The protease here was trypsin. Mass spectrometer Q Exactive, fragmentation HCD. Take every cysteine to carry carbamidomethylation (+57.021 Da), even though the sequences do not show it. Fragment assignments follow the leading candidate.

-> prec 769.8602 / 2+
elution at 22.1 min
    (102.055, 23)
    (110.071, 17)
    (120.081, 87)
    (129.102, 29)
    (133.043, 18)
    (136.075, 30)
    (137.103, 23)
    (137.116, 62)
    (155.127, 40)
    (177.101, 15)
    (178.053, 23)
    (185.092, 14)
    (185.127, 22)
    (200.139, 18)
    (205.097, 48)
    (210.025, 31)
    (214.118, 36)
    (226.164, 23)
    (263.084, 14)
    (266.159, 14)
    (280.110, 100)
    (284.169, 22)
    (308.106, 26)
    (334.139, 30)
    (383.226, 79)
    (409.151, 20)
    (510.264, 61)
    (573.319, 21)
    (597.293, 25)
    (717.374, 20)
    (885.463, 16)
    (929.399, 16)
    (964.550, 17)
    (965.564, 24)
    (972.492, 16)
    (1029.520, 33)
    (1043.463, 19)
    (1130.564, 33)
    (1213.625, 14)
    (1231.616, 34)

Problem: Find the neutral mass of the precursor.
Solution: 1537.706 Da, the result of (m/z minus 1.00728) times 2.

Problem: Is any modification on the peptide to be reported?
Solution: Yes. Mods: a heavy SILAC label on R14.

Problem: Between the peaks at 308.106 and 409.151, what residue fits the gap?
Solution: Taking the difference yields 101.045, in agreement with threonine (T), residue mass 101.048.

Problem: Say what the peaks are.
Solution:
mz,ion
185.127,y1
383.226,y3
885.463,y8
972.492,y9
1029.520,y10
1130.564,y11
1231.616,y12
308.106,b2
409.151,b3
133.043,a1
280.110,a2
120.081,immonium F

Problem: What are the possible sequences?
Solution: CFTTGSSSNTIPTR[+10.0083]
Chance of being right: 99%
Lower-ranked matches: none

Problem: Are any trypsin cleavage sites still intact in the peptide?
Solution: No.

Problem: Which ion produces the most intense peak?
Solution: m/z 280.110 is identified as a2, representing the first 2 residues (CF), charge 1+, minus CO.